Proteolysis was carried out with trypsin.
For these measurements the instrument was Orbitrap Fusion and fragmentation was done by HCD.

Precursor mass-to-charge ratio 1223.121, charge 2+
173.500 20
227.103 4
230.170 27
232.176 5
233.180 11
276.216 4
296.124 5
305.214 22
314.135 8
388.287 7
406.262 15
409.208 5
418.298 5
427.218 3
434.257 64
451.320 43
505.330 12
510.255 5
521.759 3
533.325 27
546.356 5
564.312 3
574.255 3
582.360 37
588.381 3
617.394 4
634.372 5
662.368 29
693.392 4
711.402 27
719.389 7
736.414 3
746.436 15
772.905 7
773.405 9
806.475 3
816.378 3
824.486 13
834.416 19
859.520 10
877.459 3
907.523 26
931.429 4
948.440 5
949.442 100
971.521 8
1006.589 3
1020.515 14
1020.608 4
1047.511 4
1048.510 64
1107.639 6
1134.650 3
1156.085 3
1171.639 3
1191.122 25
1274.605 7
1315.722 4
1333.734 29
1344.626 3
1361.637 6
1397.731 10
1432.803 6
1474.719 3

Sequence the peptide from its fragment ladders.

The 2+ precursor at m/z 1223.121 corresponds to a neutral mass of 2444.227 Da.

From a start of water plus a proton (19.018), the y ions read from the C-terminal end:
y1 451.320: +432.302 = K(+304.21)
y2 582.360: +131.040 = M
y3 711.402: +129.042 = E
y4 824.486: +113.084 = L/I
y5 971.521: +147.035 = M(+15.99)
y7 1171.639: +200.118 = maybe L/I + S, or T + V; order not shown
y9 1397.731: +226.092 = maybe E + P; order not shown
From: last y ion; to: whole peptide (MH+); difference: 1047.50 = an unassigned stretch

b ions read from the N-terminal end; the starting point is a proton (1.007):
b1 434.257: +433.250 = E with the terminal +304.21
b2 533.325: +99.068 = V
b3 662.368: +129.043 = E
b4 719.389: +57.021 = G
b5 834.416: +115.027 = D
b6 949.442: +115.026 = D
b7 1048.510: +99.068 = V
b9 1274.605: +226.095 = maybe E + P; order not shown
b10 1361.637: +87.032 = S
b11 1474.719: +113.082 = L/I

Sequence with mass gaps: (+304.21)-EVEGDDV[226.095]SLM(+15.99)LEMK(+304.21). L is written for L/I.

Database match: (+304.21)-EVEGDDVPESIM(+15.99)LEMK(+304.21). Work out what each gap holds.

226.095 Da is PE, whose residues add up to 226.095.
Peptide mass: 2444.231 Da (calculated).

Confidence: 99%
Explained peaks:
ion	m/z
y1	451.320
y2	582.360
y3	711.402
y4	824.486
y5	971.521
y7	1171.639
y9	1397.731
b1	434.257
b2	533.325
b3	662.368
b4	719.389
b5	834.416
b6	949.442
b7	1048.510
b9	1274.605
b10	1361.637
b11	1474.719
y3-H2O	693.392
y4-H2O	806.475
y5-CH4SO	907.523
y6-CH4SO	1020.608
y7-CH4SO	1107.639
y9-CH4SO	1333.734
y10-CH4SO	1432.803
b6-H2O	931.429
a1	406.262
a2	505.330
a3	634.372
a7	1020.515
precursor-CH4SO 2+	1191.122
internal PE	227.103
internal PES-H2O	296.124
internal PES	314.135
internal PESI	427.218
internal PESIM(+15.99)	574.255
tag ion	305.214